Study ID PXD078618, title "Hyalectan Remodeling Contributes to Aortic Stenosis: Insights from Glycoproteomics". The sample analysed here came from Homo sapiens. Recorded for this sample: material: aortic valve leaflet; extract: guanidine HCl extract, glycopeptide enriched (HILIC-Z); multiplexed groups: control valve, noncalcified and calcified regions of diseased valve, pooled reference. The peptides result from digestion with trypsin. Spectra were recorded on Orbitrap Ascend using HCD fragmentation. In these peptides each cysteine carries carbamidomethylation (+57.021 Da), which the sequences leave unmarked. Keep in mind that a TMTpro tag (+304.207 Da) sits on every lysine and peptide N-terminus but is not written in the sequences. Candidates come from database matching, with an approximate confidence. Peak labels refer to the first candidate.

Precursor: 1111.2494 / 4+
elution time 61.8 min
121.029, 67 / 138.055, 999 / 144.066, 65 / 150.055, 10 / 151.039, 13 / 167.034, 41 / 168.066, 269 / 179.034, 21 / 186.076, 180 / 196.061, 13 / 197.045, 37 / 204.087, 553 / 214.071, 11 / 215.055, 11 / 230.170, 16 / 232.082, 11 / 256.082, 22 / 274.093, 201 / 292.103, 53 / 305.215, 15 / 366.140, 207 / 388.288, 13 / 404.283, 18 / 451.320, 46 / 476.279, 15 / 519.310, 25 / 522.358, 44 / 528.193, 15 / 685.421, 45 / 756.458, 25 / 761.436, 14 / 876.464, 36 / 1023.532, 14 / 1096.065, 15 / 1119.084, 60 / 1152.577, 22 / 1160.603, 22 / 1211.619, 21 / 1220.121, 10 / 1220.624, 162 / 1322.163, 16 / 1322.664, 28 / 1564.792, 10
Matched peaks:
138.055: oxonium HexNAc fragment
144.066: oxonium HexNAc fragment
168.066: oxonium HexNAc-2H2O
186.076: oxonium HexNAc-H2O
204.087: oxonium HexNAc
274.093: oxonium NeuAc-H2O
292.103: oxonium NeuAc
305.215: intact tag
366.140: oxonium HexHexNAc
404.283: b1
451.320: y1
519.310: b2
522.358: y2
528.193: oxonium Hex2HexNAc
685.421: y3
756.458: y4
761.436: b4
876.464: b5
1023.532: b6
1119.084: Y0 2+
1152.577: b7
1220.624: Y1 2+
1322.163: Y2 2+
1322.664: Y2 2+ iso1
Best hit: VDLEDFENNTAYAK carrying about 2205 Da of N-glycan of unsettled composition [good, 90%]